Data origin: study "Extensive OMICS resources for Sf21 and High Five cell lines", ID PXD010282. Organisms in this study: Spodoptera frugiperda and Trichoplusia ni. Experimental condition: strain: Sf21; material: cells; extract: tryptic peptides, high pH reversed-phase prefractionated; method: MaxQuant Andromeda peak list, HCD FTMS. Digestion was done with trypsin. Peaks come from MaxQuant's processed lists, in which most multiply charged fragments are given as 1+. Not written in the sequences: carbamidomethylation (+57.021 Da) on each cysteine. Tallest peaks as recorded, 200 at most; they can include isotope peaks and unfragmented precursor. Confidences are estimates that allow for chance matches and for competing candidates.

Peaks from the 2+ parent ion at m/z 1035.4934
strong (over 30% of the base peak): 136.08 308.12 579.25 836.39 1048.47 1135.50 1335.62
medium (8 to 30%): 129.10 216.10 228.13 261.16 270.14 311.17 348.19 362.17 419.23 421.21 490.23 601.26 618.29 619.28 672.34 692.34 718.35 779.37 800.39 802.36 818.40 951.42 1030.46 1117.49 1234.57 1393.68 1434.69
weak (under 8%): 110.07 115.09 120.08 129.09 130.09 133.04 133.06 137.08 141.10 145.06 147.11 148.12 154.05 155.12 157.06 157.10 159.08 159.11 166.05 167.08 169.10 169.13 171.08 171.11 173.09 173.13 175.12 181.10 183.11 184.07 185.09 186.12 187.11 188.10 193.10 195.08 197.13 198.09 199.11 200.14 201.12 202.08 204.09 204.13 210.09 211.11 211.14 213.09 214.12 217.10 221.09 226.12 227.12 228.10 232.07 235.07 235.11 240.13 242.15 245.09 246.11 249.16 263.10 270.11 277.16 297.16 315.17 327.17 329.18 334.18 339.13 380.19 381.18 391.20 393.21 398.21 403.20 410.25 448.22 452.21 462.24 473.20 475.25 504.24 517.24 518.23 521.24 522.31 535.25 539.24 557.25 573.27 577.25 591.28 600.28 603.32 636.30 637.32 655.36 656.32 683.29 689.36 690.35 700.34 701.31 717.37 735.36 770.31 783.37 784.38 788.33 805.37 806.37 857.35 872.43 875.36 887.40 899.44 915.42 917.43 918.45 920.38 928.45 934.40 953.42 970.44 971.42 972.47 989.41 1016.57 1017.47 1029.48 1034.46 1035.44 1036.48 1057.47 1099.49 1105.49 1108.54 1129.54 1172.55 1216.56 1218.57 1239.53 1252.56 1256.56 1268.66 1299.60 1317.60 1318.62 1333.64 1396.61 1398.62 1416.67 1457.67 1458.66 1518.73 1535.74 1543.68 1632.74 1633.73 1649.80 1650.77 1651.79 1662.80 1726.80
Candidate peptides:
1. SGYLNTVTVSPDGSLCASGGK [almost certain]
PTMs: only the fixed ones; Theoretical neutral mass: 2068.9735 Da; Cleavages seen: 18 of 20; Source protein: Small ribosomal subunit protein RACK1 (LOC118272196, A0A2H1WAA4); Termini: one end was not made by the enzyme
Peak labels: y1 at 147.11 | y2 at 204.13 | y3 at 261.16 | y4 at 348.19 | y5 at 419.23 | y6 at 579.25 | y7 at 692.34 | y8 at 779.37 | y9 at 836.39 | y10 at 951.42 | y11 at 1048.47 | y12 at 1135.50 | y14 at 1335.62 | y15 at 1434.69 | y16 at 1535.74 | b2 at 145.06 | b3 at 308.12 | b4 at 421.21 | b5 at 535.25 | b6 at 636.30 | b7 at 735.36 | y1-18 at 129.10 | y1-17 at 130.09 | y2-18 at 186.12 | y2-17 at 187.11 | y10-17 at 934.40 | y11-18 at 1030.46 | y12-18 at 1117.49 | y13-18 at 1216.56 | y14-18 at 1317.60 | y15-18 at 1416.67 | y17-17 at 1632.74 | b4-18 at 403.20 | b5-18 at 517.24 | b5-17 at 518.23 | b6-18 at 618.29 | b6-17 at 619.28 | b7-17 at 718.35 | b8-18 at 818.40 | b9-17 at 918.45 | a4 at 393.21 | SP-28 internal at 157.10 | AS internal at 159.08 | SP-18 internal at 167.08 | TV-28 internal at 173.13 | TV-18 internal at 183.11 | SGG-18 internal at 184.07 | SP internal at 185.09 | NT-28 internal at 188.10 | GY-28 internal at 193.10 | NT-18 internal at 198.09 | LN-28 internal at 200.14 | TV internal at 201.12 | SGG internal at 202.08 | PD internal at 213.09 | NT internal at 216.10 | GY internal at 221.09 | LN internal at 228.13 | CA internal at 232.07 | YL-28 internal at 249.16 | PDG internal at 270.11 | YL internal at 277.16 | NTV-18 internal at 297.16 | LNT-18 internal at 311.17 | NTV internal at 315.17 | LNT internal at 329.18 | GYL internal at 334.18 | YLN internal at 391.20 | GYLN internal at 448.22 | immonium C(cam) at 133.04 | immonium Y at 136.08 | immonium Y M+1 at 137.08 | y1 M+1 at 148.12 | NT internal M+1 at 217.10